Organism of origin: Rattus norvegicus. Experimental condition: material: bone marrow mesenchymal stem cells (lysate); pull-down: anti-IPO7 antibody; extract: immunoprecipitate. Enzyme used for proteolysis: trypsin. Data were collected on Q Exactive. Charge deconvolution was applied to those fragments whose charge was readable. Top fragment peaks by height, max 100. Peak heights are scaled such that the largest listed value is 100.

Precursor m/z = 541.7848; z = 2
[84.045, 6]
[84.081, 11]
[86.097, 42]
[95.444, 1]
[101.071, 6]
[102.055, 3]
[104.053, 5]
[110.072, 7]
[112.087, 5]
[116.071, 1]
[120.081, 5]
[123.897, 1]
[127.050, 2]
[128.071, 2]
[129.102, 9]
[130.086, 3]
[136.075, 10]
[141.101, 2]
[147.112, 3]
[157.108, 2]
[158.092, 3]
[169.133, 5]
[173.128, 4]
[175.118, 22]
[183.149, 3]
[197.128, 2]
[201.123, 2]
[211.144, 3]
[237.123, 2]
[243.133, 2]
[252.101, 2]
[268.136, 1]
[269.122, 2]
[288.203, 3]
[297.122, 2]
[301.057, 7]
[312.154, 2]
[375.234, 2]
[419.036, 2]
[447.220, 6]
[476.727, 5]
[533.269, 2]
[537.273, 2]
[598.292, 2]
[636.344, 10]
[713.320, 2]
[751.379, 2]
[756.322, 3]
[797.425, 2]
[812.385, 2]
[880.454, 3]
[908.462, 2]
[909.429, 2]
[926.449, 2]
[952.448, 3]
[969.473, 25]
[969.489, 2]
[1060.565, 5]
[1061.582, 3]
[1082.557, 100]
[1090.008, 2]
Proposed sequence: LPVDVAYQR plus a sodium ion in place of a proton (+21.982 Da), site not determined (90%)
Protein: Plectin (Plec, P30427) | Protein positions: 3623-3631 | Species: Rattus norvegicus | Neutral mass: 1081.555 Da
Peak assignments: [(84.045, "imm Q-NH3"), (86.097, "imm L/I"), (101.071, "imm Q"), (112.087, "imm R-NH3"), (136.075, "imm Y"), (157.108, "y1-H2O"), (158.092, "y1-NH3"), (175.118, "y1"), (183.149, "a2"), (211.144, "b2"), (447.220, "b4"), (476.727, "y8-NH3^2"), (533.269, "precursor-NH3^2"), (537.273, "y4"), (636.344, "y5"), (756.322, "y6-NH3"), (952.448, "y8-NH3"), (969.473, "y8"), (1082.557, "precursor")]